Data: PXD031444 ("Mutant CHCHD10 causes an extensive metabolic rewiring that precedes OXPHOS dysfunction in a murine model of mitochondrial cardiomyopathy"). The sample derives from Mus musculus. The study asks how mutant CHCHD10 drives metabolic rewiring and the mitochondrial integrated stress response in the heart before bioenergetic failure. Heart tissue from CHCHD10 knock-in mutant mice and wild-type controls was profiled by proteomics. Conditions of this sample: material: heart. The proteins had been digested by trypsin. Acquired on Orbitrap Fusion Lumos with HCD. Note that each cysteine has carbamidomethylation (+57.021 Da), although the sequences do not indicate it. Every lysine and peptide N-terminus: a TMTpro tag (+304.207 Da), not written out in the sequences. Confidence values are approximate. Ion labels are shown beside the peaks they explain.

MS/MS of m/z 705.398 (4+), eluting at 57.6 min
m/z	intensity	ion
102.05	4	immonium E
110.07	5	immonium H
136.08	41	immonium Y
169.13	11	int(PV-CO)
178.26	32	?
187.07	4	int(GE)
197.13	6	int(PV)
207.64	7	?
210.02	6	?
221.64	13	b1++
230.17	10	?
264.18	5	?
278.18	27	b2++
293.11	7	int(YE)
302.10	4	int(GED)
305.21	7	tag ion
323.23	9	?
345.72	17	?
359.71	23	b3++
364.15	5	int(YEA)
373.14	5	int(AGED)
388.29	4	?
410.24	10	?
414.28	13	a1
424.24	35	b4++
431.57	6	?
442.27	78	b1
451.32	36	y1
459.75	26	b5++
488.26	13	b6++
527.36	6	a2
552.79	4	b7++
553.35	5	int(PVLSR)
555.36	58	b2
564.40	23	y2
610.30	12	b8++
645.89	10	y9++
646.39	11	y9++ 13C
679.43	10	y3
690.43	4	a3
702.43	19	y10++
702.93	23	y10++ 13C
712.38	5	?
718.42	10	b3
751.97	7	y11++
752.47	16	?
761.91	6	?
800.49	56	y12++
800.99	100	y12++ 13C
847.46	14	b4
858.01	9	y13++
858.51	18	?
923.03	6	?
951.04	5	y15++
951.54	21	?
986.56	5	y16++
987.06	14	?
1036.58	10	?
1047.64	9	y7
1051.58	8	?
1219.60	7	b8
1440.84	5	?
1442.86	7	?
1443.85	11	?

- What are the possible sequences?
  HLYEAGEDPVLSRPATVDLK
Est. probability: 0.99

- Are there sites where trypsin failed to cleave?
  No site was missed.

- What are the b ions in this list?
  b1, b2, b3, b4, b5, b6, b7 and b8.

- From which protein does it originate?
  Epididymis-specific alpha-mannosidase (Man2b2, O54782), residues 929 to 948.